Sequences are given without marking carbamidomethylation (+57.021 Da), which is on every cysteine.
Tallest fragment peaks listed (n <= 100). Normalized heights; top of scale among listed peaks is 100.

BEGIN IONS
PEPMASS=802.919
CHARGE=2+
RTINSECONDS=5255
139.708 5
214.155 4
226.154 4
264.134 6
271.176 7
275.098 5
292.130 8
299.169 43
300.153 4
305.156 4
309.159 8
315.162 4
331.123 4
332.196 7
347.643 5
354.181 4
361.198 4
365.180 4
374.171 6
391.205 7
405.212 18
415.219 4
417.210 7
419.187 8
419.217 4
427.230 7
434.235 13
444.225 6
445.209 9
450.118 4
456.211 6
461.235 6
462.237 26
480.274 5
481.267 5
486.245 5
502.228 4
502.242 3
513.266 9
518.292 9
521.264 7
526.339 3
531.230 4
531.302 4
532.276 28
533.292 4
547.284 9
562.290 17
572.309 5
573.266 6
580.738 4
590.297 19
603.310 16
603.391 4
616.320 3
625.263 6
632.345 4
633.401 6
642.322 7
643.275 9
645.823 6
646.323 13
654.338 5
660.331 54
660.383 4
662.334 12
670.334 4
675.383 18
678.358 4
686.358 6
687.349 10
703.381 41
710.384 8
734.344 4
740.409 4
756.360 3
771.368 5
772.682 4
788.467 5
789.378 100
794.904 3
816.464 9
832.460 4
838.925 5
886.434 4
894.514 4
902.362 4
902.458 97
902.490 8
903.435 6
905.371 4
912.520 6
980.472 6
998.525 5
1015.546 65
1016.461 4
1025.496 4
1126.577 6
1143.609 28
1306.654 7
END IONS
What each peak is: 332.196 -> y3, 461.235 -> y4, 532.276 -> y5, 603.310 -> y6, 660.331 -> y7, 789.378 -> y8, 902.458 -> y9, 1015.546 -> y10, 1143.609 -> y11, 572.309 -> y11^2+, 1306.654 -> y12, 710.384 -> y13^2+, 299.169 -> b3, 462.237 -> b4, 590.297 -> b5, 703.381 -> b6, 816.464 -> b7, 315.162 -> y3-17, 642.322 -> y7-18, 771.368 -> y8-18, 998.525 -> y10-17, 444.225 -> b4-18, 445.209 -> b4-17, 573.266 -> b5-17, 686.358 -> b6-17, 1126.577 -> b11-18, 271.176 -> a3, 675.383 -> a6, 788.467 -> a7, 264.134 -> int(YQ-28), 292.130 -> int(YQ), 405.212 -> int(IYQ)
Best hit: ANIYQIIEGAAENAK
Estimated confidence: 99%
Runners-up: n/a
PTMs: none | Explained intensity: 64% | Cleavages seen: 11 of 14

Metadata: Sample source (organism): Schizosaccharomyces pombe 927. Sample details: material: mitochondria; extract: anti-cMyc immunoprecipitate. Proteolysis: trypsin. Instrument: timsTOF Pro.